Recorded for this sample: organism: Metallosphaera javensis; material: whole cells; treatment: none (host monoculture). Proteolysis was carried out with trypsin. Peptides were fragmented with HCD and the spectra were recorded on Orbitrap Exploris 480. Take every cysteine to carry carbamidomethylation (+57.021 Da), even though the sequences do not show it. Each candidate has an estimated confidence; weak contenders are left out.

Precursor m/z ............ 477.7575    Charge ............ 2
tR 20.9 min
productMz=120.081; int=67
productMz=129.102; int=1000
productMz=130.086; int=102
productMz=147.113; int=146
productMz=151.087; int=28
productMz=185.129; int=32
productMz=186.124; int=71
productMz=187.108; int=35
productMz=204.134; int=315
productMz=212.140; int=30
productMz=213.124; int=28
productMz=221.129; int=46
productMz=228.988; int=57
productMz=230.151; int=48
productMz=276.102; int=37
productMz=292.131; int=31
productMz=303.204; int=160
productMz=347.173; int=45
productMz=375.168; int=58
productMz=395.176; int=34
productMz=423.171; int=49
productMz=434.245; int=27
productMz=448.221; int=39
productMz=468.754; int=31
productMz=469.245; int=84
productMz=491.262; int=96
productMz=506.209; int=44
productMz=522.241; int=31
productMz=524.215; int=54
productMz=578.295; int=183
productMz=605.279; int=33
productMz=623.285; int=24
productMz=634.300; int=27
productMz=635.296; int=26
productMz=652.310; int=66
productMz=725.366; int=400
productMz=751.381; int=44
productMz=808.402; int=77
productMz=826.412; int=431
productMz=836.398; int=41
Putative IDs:
1. KTFSGMVGK (confidence 99%)
Mods: none
Precursor mass error: +0.0 ppm
Precursor neutral mass: 953.500 Da
Marked peaks:
129.102  y1-H2O+
826.412  y8+
725.366  y7+
204.134  y2+
578.295  y6+
303.204  y3+
147.113  y1+
130.086  y1-NH3+
491.262  y5+
469.245  precursor-NH3++
808.402  b8+
186.124  y2-H2O+
120.081  F immonium
652.310  b6+
375.168  int(SGMV)
423.171  int(FSGM)
230.151  b2+
751.381  b7+
276.102  int(SGM)
187.108  y2-NH3+
292.131  int(FSG)
468.754  precursor-H2O++
212.140  b2-H2O+
213.124  b2-NH3+
434.245  y4+
634.300  b6-H2O+